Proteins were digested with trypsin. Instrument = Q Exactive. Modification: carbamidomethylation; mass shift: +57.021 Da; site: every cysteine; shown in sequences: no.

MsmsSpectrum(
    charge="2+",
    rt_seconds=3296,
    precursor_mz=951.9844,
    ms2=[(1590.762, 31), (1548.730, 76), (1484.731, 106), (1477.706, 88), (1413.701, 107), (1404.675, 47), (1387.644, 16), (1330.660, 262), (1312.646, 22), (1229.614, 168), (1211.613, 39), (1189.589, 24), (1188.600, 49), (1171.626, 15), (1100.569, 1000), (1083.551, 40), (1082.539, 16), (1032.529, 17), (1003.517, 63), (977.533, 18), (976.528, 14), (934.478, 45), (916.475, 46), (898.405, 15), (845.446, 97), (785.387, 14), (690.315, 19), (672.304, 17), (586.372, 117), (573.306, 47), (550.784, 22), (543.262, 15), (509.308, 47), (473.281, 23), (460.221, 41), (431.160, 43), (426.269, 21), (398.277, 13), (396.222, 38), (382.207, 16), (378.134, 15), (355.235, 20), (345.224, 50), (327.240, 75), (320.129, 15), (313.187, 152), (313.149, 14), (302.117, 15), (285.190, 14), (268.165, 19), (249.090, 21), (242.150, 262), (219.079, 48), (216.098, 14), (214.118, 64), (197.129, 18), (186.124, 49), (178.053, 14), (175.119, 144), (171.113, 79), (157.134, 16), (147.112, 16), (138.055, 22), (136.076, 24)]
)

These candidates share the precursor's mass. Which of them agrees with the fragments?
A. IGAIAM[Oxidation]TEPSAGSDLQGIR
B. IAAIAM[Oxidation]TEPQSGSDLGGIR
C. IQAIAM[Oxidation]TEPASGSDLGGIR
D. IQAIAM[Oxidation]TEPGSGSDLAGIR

Which one? A, IGAIAM[Oxidation]TEPSAGSDLQGIR. Totals of matched b and y ions: 18 for A, 2 for B, 7 for C and 7 for D.

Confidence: 99%
Fragment matches: {"b2+": 171.113, "y1+": 175.119, "int(SAG)": 216.098, "int(AM[Oxidation])": 219.079, "b3+": 242.150, "int(M[Oxidation]T)": 249.090, "int(AM[Oxidation]T-H2O)": 302.117, "int(PSAG)": 313.149, "int(GAIA)": 313.187, "int(AM[Oxidation]T)": 320.129, "a4+": 327.240, "y3+": 345.224, "b4+": 355.235, "int(M[Oxidation]TE)": 378.134, "a5+": 398.277, "b5+": 426.269, "y4+": 473.281, "b6-CH4SO+": 509.308, "y11++": 550.784, "b6+": 573.306, "y5+": 586.372, "b8-H2O+": 785.387, "y8+": 845.446, "y9+": 916.475, "y10+": 1003.517, "y11-NH3+": 1083.551, "y11+": 1100.569, "y12-H2O+": 1211.613, "y12+": 1229.614, "y13-H2O+": 1312.646, "y13+": 1330.660, "y14-CH4SO+": 1413.701, "y14+": 1477.706, "y15-CH4SO+": 1484.731, "y15+": 1548.730}